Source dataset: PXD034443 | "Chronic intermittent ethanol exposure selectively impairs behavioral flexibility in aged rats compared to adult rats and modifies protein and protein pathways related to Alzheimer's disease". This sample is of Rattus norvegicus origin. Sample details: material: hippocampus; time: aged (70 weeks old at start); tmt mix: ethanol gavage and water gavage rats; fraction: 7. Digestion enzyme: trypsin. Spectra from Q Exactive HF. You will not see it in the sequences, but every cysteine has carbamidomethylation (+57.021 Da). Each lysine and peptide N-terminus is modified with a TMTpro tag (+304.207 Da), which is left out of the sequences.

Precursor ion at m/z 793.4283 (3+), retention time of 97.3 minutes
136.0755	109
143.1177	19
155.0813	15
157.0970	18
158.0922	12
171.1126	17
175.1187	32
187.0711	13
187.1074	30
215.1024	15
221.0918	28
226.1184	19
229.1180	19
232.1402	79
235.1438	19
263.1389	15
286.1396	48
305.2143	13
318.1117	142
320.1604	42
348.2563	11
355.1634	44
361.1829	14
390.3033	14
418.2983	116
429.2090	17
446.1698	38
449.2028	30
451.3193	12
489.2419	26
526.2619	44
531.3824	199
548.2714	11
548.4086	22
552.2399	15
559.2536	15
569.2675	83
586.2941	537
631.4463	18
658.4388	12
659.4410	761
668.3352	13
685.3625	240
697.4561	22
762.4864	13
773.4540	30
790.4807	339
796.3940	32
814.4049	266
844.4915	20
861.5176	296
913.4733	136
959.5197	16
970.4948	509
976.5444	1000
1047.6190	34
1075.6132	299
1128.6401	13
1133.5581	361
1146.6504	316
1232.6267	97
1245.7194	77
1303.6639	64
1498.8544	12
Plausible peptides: {"LLQMADVAVYGVEVPGAEGR": "99%"}
Molecular formula: C99[13C]7H173N25[15N]2O32S; Calculated mass: 2377.2636 Da; Share of listed intensity explained: 97%; Cleavages seen: 18 of 19; From protein: Arachidonate--CoA ligase (Slc27a4, A6JTS4); Protein's organism: Rattus norvegicus; Precursor neutral mass: 2377.263 Da
Ions assigned: 136.0755 immonium Y; 143.1177 internal VA-CO; 155.0813 internal PG; 157.0970 internal GV; 158.0922 y(1)-NH3; 171.1126 internal VA; 175.1187 y(1); 187.0711 internal AD; 187.1074 internal DV-CO; 215.1024 internal DV; 221.0918 internal YG; 226.1184 internal PGA; 229.1180 internal VE; 232.1402 y(2); 235.1438 internal VY-CO; 263.1389 internal VY; 286.1396 internal ADV; 305.2143 whole tag; 318.1117 internal MAD; 320.1604 internal VYG; 355.1634 internal PGAE; 361.1829 y(3); 390.3033 a(1); 418.2983 b(1); 446.1698 internal QMAD; 449.2028 internal YGVE; 489.2419 y(5); 531.3824 b(2); 569.2675 y(6)-NH3; 586.2941 y(6); 631.4463 a(3); 659.4410 b(3); 668.3352 y(7)-NH3; 685.3625 y(7); 762.4864 a(4); 773.4540 b(4)-NH3; 790.4807 b(4); 796.3940 y(8)-H2O; 814.4049 y(8); 844.4915 b(5)-NH3; 861.5176 b(5); 913.4733 y(9); 959.5197 b(6)-NH3; 970.4948 y(10); 976.5444 b(6); 1047.6190 a(7); 1075.6132 b(7); 1128.6401 b(8)-H2O; 1133.5581 y(11); 1146.6504 b(8); 1232.6267 y(12); 1245.7194 b(9); 1303.6639 y(13)